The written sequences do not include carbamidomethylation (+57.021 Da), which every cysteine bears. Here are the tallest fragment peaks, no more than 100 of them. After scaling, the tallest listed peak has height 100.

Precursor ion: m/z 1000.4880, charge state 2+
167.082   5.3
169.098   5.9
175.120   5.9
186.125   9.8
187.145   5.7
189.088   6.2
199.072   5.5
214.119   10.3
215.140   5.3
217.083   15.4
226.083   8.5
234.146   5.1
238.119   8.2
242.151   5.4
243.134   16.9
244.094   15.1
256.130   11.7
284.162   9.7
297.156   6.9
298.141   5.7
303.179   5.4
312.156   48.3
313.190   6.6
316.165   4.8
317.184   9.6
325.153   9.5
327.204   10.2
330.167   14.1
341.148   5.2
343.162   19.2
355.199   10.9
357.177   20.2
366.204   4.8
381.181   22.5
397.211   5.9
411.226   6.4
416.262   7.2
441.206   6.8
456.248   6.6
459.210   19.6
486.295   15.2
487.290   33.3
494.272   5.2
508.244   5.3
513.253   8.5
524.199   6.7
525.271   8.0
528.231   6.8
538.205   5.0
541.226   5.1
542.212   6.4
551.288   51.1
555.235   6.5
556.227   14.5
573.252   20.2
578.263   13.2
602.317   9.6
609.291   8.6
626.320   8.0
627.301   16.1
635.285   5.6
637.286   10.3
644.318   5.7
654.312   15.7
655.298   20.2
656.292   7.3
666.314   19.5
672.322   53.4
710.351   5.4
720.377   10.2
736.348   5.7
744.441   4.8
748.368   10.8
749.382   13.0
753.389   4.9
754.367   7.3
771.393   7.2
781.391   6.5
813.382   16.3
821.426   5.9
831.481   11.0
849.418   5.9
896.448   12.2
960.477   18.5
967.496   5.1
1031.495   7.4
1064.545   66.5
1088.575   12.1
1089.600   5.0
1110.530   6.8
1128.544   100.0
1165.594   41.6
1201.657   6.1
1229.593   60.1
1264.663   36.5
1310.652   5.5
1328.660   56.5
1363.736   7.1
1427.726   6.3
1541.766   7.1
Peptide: DTIENVVTPAFFDGIM(+15.99)SK
Estimated probability: 99%
Competing matches: none
Modifications: oxidation on M16
Calculated monoisotopic mass: 1998.9608 Da
Error: +0.3 ppm
Protein match: Endochitinase At2g43620 (At2g43620, O22841)
Location: 88-105
Assignments: PA internal 169.098, NV-CO internal 186.125, TI-CO internal 187.145, a2 189.088, b2-H2O 199.072, NV internal 214.119, TI internal 215.140, b2 217.083, EN-H2O internal 226.083, y2 234.146, IE internal 243.134, EN internal 244.094, b3-H2O 312.156, NVV internal 313.190, PAF internal 316.165, y3-CH4SO 317.184, ENV-H2O internal 325.153, b3 330.167, ENV internal 343.162, IEN internal 357.177, y3 381.181, IENV internal 456.248, b4 459.210, y5-CH4SO 487.290, y5 551.288, b5-NH3 556.227, b5 573.252, PAFFD internal 578.263, y6-CH4SO 602.317, PAFFDG internal 635.285, b6-H2O 654.312, b6-NH3 655.298, y6 666.314, b6 672.322, y7-CH4SO 749.382, b7-NH3 754.367, b7 771.393, y7 813.382, y8-CH4SO 896.448, y9-CH4SO 967.496, y9 1031.495, y10-CH4SO 1064.545, y10-H2O 1110.530, y10 1128.544, y11-CH4SO 1165.594, y11 1229.593, y12-CH4SO 1264.663, y12-H2O 1310.652, y12 1328.660, y13-CH4SO 1363.736, y13 1427.726, y14 1541.766

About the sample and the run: Recorded for this sample: organism: Arabidopsis thaliana; strain: Columbia; material: submerged culture medium; genotype: wild type; medium: B5 liquid medium with 1% sucrose; extract: Lys-C/trypsin digest. Cleavage enzyme: trypsin. Instrument = Q Exactive; fragmentation = HCD.